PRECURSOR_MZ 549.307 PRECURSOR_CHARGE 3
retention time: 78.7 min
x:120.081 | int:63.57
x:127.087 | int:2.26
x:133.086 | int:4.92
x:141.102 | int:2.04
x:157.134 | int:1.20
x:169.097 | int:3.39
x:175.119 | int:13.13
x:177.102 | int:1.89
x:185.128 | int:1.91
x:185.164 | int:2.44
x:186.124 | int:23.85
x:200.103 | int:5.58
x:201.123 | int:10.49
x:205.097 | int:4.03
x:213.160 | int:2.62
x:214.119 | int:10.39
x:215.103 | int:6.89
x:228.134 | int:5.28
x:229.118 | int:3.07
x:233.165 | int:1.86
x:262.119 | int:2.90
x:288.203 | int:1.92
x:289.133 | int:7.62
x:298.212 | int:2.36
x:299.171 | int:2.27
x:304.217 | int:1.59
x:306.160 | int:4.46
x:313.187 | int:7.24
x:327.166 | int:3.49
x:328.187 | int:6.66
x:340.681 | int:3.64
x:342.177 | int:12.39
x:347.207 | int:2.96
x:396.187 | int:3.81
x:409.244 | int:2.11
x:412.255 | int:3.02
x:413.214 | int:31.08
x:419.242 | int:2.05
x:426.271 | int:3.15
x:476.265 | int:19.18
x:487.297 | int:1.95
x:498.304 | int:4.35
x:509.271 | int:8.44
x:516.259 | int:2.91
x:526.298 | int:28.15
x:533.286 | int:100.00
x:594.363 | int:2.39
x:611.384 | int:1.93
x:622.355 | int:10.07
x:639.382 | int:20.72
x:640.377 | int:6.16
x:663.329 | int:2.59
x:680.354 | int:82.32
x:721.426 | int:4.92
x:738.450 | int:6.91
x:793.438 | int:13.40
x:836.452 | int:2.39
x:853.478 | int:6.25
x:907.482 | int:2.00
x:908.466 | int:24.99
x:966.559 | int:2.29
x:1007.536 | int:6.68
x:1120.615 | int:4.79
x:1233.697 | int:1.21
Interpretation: NVQAILVN(deam)IFGGIMR
How sure: firm, 99%
PTMs: deamidation on N8
Share of listed intensity explained: 94%
Backbone bonds with an ion: 13 of 14
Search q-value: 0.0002
From protein: Succinate--CoA ligase [ADP-forming] subunit beta (sucC, Q0KE75)
Species: Cupriavidus necator
Neutral mass: 1644.899 Da
Order taken from the database: N1-V2
Matched peaks: 175.119 -> y1, 306.160 -> y2, 419.242 -> y3, 476.265 -> y4, 533.286 -> y5, 680.354 -> y6, 340.681 -> y6 2+, 793.438 -> y7, 908.466 -> y8, 1007.536 -> y9, 1120.615 -> y10, 1233.697 -> y11, 214.119 -> b2, 342.177 -> b3, 413.214 -> b4, 526.298 -> b5, 639.382 -> b6, 738.450 -> b7, 853.478 -> b8, 966.559 -> b9, 289.133 -> y2-NH3, 516.259 -> y5-NH3, 663.329 -> y6-NH3, 396.187 -> b4-NH3, 509.271 -> b5-NH3, 622.355 -> b6-NH3, 721.426 -> b7-NH3, 836.452 -> b8-NH3, 186.124 -> a2, 498.304 -> a5, 611.384 -> a6, 157.134 -> internal AI-CO, 177.102 -> internal FG-CO, 185.128 -> internal AI, 185.164 -> internal LV-CO, 200.103 -> internal QA, 201.123 -> internal N(deam)I-CO, 205.097 -> internal FG, 213.160 -> internal LV, 215.103 -> internal VN(deam), 228.134 -> internal VQ, 229.118 -> internal N(deam)I, 262.119 -> internal FGG, 298.212 -> internal AIL, 299.171 -> internal VQA, 313.187 -> internal QAI, 328.187 -> internal LVN(deam), 412.255 -> internal VQAI, 426.271 -> internal QAIL, 120.081 -> Imm-F

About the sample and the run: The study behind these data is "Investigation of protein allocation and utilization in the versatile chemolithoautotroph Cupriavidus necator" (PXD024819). The origin of the sample is Cupriavidus necator H16. Sample conditions: strain: H16 (DSM 428); genome: GCA_000009285.2; material: whole cells; setting: chemostat steady state; medium: minimal medium, ammonium limitation (fructose carbon source); dilution rate: 0.20 per hour. The proteins were cleaved with trypsin. Which instrument and fragmentation? Q Exactive HF and HCD.